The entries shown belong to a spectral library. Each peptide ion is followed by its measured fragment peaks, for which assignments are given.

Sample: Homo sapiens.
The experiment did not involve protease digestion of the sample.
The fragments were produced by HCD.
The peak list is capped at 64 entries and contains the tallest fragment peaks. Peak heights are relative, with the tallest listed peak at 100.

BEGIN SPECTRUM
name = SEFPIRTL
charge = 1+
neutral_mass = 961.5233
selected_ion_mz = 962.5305
120.081 8 (imm(F)), 178.263 4, 183.149 15, 195.113 3, 211.144 11
217.082 15 (b2), 228.172 3, 245.128 4, 253.166 3, 322.224 3
325.224 8, 350.219 43, 354.214 3, 358.214 4 (int(FPI)), 364.151 15 (b3)
367.248 4 (int(PIR)), 368.230 3, 372.226 15, 389.253 7 (y3), 402.168 7
433.261 4, 451.267 14, 461.203 14 (b4), 469.280 5, 497.289 9
514.313 5 (int(FPIR)), 564.353 5, 582.362 38 (y5-NH3), 599.389 18 (y5), 633.374 7
644.224 4, 702.398 8 (a6), 713.361 3 (b6-NH3), 728.453 3 (y6-H2O), 729.429 16 (y6-NH3)
730.388 25 (b6), 746.457 100 (y6), 748.399 7, 756.240 3, 773.271 8
775.486 3, 787.420 4, 792.474 3, 803.439 13 (a7), 814.405 4 (b7-NH3)
831.433 7 (b7), 848.457 9, 849.447 73, 858.518 3, 859.517 4
860.531 5, 870.277 4, 876.514 3, 877.530 6, 888.299 6
917.579 3, 918.507 20, 927.494 3, 932.516 11, 934.614 3
943.573 11, 944.550 28, 945.567 9, 953.566 3
END SPECTRUM
Posterior probability: 99%